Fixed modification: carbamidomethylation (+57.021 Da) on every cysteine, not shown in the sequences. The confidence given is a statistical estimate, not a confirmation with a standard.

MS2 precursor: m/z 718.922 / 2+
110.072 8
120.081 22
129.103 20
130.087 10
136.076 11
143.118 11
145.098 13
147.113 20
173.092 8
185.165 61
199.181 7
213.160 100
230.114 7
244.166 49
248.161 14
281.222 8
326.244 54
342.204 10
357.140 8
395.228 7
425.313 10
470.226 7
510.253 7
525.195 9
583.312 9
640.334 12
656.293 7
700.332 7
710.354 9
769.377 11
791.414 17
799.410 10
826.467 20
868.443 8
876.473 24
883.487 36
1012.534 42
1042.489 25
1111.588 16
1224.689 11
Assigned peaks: 147.113 -> y1, 244.166 -> y2, 826.467 -> y8, 883.487 -> y9, 1012.534 -> y10, 1111.588 -> y11, 1224.689 -> y12, 213.160 -> b2, 326.244 -> b3, 425.313 -> b4, 129.103 -> y1-H2O, 130.087 -> y1-NH3, 185.165 -> a2, 342.204 -> int(LVE), 357.140 -> int(PSGD), 470.226 -> int(PSGDL), 583.312 -> int(PSGDLI)
Call: VILVEGPSGDLIPK, probability 99%
Modifications: none | Intensity explained: 65% | Bonds covered: 7 of 13 | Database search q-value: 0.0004 | Order not shown by the fragments: V1-I2, P7-I12

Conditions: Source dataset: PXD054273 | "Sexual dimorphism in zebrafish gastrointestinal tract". Sample source (organism): Danio rerio. Sample conditions: material: gastrointestinal tract. The protein sample was treated with trypsin for digestion. Instrument = Q Exactive HF; fragmentation = HCD.